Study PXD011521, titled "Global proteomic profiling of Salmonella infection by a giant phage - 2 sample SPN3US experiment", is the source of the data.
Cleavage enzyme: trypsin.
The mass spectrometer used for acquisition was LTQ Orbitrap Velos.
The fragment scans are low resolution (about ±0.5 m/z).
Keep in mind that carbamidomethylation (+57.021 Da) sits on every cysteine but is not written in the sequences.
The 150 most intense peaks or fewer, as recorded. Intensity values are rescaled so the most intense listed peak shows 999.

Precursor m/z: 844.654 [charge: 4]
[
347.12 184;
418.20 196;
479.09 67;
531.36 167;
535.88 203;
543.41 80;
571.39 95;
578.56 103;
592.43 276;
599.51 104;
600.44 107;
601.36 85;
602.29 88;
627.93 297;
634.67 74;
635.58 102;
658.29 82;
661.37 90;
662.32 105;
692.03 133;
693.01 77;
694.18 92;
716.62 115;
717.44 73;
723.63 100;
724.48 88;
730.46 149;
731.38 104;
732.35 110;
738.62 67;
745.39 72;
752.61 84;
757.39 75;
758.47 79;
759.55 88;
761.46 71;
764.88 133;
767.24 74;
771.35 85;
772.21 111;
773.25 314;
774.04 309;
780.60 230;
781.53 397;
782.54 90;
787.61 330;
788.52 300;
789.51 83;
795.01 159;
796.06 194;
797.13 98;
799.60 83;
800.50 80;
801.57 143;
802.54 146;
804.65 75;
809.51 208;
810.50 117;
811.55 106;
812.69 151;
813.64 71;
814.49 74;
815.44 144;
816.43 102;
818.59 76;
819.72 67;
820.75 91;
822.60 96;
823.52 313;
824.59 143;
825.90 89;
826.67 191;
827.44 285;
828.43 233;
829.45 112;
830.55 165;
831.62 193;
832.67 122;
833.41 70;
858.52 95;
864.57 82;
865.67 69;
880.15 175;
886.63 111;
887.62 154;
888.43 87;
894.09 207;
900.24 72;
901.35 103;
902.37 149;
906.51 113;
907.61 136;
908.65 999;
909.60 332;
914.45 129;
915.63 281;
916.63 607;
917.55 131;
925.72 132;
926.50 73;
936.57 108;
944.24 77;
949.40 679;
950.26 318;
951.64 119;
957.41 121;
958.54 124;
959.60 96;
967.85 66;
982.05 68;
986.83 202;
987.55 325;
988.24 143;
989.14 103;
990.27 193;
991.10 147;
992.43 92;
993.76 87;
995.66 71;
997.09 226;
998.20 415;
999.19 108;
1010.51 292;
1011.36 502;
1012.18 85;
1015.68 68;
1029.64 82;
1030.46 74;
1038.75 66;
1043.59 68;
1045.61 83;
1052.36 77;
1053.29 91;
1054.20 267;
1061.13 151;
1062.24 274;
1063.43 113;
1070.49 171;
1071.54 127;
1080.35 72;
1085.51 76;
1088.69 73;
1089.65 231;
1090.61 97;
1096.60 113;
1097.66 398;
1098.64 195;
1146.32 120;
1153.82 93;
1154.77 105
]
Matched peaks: 347.12 (y3 +GDR); 418.20 (y4 +A); 531.36 (y5 +L); 730.46 (y7 +QA); 787.61 (y8 +G); 823.52 (y15(2+)); 880.15 (y16(2+) +L); 908.65 (y17(2+) +G); 990.27 (y18(2+) +Y); 1054.20 (y19(2+) +Q); 1089.65 (y20(2+) +A); 1146.32 (y21(2+) +L); 901.35 (b8); 1085.51 (b10 +AL); 809.51 (b15(2+)); 1088.69 (b20(2+)); 949.40 (b26(3+)); 602.29 (y6 or b5)
Candidate sequences: {"AEDR(cit)EAVEALLAQYGLADCVHYLGQALAGDR": 0.40, "AEDREAVEALLAQ(deam)YGLADCVHYLGQALAGDR": 0.20, "AEDREAVEALLAQYGLADCVHYLGQ(deam)ALAGDR": 0.05, "none of these": 0.35}
These differ only in where the modification sits.